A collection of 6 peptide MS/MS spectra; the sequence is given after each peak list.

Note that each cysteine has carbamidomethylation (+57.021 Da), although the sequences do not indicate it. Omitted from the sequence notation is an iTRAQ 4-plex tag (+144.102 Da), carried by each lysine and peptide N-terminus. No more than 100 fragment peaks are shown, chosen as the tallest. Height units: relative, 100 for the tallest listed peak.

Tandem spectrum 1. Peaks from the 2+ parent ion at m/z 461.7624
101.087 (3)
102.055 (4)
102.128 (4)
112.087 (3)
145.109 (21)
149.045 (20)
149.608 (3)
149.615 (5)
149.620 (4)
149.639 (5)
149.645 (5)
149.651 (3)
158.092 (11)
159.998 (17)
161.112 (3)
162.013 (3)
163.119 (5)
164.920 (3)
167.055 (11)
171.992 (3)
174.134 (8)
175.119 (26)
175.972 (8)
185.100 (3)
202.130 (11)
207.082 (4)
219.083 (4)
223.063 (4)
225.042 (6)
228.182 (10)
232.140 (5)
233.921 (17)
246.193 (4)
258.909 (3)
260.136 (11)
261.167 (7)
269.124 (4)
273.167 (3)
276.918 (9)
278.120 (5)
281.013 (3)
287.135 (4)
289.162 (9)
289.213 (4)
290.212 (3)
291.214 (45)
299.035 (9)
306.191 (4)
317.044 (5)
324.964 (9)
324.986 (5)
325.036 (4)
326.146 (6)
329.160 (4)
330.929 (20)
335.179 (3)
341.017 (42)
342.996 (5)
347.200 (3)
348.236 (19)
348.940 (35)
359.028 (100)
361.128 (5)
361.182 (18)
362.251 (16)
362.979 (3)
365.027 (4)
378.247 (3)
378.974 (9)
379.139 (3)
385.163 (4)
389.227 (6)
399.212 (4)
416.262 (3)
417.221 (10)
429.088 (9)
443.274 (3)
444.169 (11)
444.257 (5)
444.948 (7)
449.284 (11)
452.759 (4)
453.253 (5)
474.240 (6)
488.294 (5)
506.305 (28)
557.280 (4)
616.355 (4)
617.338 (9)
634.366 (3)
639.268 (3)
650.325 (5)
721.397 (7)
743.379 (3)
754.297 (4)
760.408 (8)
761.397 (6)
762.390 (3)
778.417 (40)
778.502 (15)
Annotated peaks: {"y(1)": 291.214, "y(2)": 348.236, "y(3)": 449.284, "y(4)": 506.305, "y(5)": 634.366, "y(6)": 721.397, "b(1)": 202.130, "b(2)": 289.162, "b(3)": 417.221, "b(4)": 474.240, "y(4)-H2O": 488.294, "y(5)-H2O": 616.355, "y(5)-NH3": 617.338, "b(3)-H2O": 399.212, "b(5)-H2O": 557.280, "a(1)": 174.134, "a(2)": 261.167, "a(3)": 389.227, "precursor-H2O(2+)": 452.759, "precursor-NH3(2+)": 453.253, "int QGT-H2O": 269.124, "int QGT": 287.135, "cleaved tag": 145.109}
Proposed sequence: GSQGTGK
Confidence: secure
Close rivals: none close

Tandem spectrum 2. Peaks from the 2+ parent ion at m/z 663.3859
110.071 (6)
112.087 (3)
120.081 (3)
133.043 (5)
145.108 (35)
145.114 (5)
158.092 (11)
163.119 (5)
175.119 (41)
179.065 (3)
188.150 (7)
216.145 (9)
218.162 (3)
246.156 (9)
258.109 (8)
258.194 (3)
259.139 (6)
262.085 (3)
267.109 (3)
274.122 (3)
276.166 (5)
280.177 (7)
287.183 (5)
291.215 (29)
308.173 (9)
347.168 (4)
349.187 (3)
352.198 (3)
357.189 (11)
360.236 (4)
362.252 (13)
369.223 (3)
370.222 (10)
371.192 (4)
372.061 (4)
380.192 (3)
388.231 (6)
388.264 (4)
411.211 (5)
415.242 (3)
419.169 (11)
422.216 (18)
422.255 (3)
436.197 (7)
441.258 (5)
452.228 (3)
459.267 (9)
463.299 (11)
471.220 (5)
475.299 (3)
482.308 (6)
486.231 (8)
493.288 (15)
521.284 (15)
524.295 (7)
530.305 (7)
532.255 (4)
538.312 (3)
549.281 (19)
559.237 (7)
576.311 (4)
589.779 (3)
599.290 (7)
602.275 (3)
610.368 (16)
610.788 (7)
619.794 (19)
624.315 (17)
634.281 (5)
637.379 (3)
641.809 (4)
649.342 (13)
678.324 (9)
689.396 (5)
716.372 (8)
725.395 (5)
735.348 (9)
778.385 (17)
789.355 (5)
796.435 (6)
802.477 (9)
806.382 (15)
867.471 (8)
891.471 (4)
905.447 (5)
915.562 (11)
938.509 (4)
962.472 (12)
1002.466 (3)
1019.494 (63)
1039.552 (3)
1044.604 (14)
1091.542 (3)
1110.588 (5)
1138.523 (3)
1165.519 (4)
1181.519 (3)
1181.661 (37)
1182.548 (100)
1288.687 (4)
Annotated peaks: {"y(1)": 175.119, "y(5)": 576.311, "y(6)": 689.396, "y(7)": 802.477, "y(8)": 915.562, "y(9)": 1044.604, "b(2)": 411.211, "b(3)": 524.295, "b(4)": 637.379, "y(1)-NH3": 158.092, "immonium H": 110.071, "immonium R-NH3": 112.087, "cleaved tag": 145.108}
Proposed sequence: HEILLSQSVR
Confidence: probable
Close rivals: none close

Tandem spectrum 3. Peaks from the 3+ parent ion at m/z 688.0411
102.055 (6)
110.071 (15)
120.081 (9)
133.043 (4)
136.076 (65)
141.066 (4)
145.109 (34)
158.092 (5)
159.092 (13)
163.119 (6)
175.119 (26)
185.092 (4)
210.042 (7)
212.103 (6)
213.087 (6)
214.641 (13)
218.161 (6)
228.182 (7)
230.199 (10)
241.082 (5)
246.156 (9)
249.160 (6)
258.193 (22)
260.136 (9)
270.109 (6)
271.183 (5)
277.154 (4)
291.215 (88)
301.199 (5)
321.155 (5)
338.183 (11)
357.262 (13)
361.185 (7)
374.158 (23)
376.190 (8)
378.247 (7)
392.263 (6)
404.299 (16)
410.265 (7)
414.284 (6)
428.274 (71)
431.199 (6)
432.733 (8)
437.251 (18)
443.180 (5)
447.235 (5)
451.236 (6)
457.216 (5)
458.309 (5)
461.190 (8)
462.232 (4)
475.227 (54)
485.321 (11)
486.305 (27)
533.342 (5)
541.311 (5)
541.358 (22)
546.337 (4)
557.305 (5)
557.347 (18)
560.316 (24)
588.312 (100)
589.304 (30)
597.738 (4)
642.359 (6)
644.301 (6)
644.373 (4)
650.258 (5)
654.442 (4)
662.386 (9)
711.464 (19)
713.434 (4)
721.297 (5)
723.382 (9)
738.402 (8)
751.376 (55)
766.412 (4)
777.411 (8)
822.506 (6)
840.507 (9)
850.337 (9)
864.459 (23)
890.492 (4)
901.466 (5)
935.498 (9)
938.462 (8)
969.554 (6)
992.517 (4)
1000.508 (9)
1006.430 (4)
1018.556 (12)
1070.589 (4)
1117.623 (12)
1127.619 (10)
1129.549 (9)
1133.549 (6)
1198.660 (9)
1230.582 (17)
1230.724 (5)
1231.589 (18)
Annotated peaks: {"y(1)": 291.215, "y(2)": 428.274, "y(2)(2+)": 214.641, "y(3)": 541.358, "y(3)(2+)": 271.183, "y(4)": 654.442, "y(5)": 711.464, "y(6)": 840.507, "y(7)": 969.554, "y(8)": 1070.589, "y(9)": 1127.619, "y(10)": 1198.660, "b(1)": 260.136, "b(2)": 361.185, "b(3)": 475.227, "b(4)": 588.312, "b(5)": 751.376, "b(6)": 864.459, "b(7)": 935.498, "b(8)": 992.517, "y(2)-H2O": 410.265, "b(3)-H2O": 457.216, "a(3)": 447.235, "a(4)": 560.316, "a(5)": 723.382, "int IY-CO": 249.160, "int IY": 277.154, "immonium E": 102.055, "immonium H": 110.071, "immonium Y": 136.076, "cleaved tag": 145.109}
Proposed sequence: DTNIYLAGTEEGLIHK
Confidence: secure
Close rivals: none close

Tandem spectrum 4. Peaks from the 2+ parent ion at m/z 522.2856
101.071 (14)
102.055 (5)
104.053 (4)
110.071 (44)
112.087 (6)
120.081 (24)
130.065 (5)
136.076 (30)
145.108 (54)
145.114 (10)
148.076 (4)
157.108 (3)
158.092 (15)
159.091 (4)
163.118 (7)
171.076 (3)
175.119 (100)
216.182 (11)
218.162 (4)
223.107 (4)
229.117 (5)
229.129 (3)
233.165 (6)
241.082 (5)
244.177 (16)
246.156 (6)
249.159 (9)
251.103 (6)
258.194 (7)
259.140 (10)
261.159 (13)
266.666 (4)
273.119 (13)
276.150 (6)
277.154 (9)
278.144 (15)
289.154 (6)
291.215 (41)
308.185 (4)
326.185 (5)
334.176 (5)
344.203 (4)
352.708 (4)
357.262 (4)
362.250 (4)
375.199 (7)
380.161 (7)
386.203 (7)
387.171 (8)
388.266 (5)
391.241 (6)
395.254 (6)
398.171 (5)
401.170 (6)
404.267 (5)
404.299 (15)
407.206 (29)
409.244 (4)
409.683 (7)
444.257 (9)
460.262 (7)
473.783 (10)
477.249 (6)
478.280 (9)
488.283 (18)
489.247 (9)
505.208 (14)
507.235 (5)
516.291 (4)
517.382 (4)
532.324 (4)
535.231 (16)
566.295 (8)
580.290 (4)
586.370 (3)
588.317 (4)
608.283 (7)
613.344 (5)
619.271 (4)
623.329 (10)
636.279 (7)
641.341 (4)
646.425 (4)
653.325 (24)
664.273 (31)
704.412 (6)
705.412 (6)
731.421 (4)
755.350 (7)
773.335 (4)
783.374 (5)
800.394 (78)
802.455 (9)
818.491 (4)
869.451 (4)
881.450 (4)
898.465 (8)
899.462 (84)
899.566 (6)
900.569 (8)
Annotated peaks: {"y(1)": 175.119, "y(4)": 566.295, "y(5)": 653.325, "y(6)": 800.394, "b(1)": 244.177, "b(3)": 478.280, "b(4)": 641.341, "b(6)": 869.451, "y(1)-H2O": 157.108, "y(1)-NH3": 158.092, "y(2)-NH3": 273.119, "y(3)-NH3": 386.203, "y(6)-NH3": 783.374, "b(4)-H2O": 623.329, "a(1)": 216.182, "a(4)": 613.344, "int FSY-H2O": 380.161, "int FSY": 398.171, "immonium R-NH3": 112.087, "immonium F": 120.081, "immonium Y": 136.076, "cleaved tag": 145.108}
Proposed sequence: VFSYLDR
Confidence: secure
Close rivals: none close

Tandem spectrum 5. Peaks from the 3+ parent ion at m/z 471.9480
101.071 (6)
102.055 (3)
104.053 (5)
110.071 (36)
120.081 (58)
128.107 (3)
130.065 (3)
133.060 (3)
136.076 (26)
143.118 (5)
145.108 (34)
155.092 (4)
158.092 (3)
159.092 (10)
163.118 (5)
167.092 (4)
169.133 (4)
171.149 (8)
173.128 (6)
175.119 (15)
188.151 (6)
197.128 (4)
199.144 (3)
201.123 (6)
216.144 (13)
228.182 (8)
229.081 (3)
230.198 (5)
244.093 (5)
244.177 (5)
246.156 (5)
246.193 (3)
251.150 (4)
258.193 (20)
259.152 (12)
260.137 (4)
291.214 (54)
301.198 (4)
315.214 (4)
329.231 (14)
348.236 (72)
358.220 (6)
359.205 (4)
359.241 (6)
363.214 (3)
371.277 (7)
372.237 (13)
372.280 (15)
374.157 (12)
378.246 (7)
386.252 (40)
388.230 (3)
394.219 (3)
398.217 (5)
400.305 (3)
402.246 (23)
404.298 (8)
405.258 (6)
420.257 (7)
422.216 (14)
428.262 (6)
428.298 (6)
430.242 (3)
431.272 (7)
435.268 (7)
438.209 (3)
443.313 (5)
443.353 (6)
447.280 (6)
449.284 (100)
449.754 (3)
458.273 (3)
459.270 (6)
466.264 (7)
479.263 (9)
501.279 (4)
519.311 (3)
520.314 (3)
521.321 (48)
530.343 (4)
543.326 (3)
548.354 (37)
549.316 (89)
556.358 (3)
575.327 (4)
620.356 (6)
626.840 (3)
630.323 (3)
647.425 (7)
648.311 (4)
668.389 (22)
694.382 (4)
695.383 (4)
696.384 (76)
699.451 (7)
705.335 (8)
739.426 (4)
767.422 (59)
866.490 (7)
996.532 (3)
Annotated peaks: {"y(1)": 291.214, "y(2)": 348.236, "y(3)": 449.284, "y(4)": 548.354, "y(5)": 647.425, "b(1)": 216.144, "b(2)": 329.231, "b(3)": 386.252, "b(4)": 549.316, "b(5)": 696.384, "b(6)": 767.422, "b(7)": 866.490, "y(3)-H2O": 431.272, "y(4)-H2O": 530.343, "a(1)": 188.151, "a(4)": 521.321, "a(5)": 668.389, "a(6)": 739.426, "int VV-CO": 171.149, "int VT-CO": 173.128, "int VV": 199.144, "int VT": 201.123, "immonium F": 120.081, "immonium Y": 136.076, "cleaved tag": 145.108}
Proposed sequence: ALGYFAVVTGK
Confidence: secure
Close rivals: none close

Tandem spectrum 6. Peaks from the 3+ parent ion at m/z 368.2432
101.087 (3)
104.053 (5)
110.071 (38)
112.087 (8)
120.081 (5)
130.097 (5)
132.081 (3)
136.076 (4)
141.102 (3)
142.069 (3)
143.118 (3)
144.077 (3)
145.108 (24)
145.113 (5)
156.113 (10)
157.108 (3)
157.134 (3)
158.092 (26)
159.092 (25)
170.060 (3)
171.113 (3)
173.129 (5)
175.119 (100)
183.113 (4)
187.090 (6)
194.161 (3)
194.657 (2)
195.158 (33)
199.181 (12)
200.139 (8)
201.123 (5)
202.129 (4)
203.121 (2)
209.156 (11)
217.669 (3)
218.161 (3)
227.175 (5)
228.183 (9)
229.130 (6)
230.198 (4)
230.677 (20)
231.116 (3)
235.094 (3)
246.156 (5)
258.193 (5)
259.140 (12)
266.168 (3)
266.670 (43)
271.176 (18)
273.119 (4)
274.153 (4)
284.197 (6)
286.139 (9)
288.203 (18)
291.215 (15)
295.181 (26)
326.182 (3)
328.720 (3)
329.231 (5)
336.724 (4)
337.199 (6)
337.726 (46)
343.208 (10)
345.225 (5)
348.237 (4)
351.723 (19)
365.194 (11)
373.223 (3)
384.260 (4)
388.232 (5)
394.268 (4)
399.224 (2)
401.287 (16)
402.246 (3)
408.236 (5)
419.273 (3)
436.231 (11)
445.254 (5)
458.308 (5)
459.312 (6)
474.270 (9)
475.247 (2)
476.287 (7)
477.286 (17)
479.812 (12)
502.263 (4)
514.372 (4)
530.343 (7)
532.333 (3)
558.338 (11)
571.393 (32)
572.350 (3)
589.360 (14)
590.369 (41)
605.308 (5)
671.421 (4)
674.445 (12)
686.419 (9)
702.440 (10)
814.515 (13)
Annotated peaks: {"y(1)": 175.119, "y(2)": 288.203, "y(3)": 401.287, "y(4)": 458.308, "y(5)": 571.393, "y(6)": 686.419, "b(1)(2+)": 209.156, "b(2)": 532.333, "b(2)(2+)": 266.670, "b(4)": 702.440, "b(4)(2+)": 351.723, "y(1)-H2O": 157.108, "y(1)-NH3": 158.092, "y(2)-NH3": 271.176, "y(3)-NH3": 384.260, "b(4)-NH3(2+)": 343.208, "a(4)": 674.445, "int LGI": 284.197, "int DLG": 286.139, "int DLGI": 399.224, "immonium R-NH3": 112.087, "cleaved tag": 145.108}
Proposed sequence: KDLGIIR
Confidence: secure
Close rivals: none close

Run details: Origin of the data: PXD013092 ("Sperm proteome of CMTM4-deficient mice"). Taxon: Mus musculus. Recorded for this sample: material: sperm; itraq mix: Cmtm4 knockout and wild type. The protease here was trypsin. The instrument in this experiment was Q Exactive.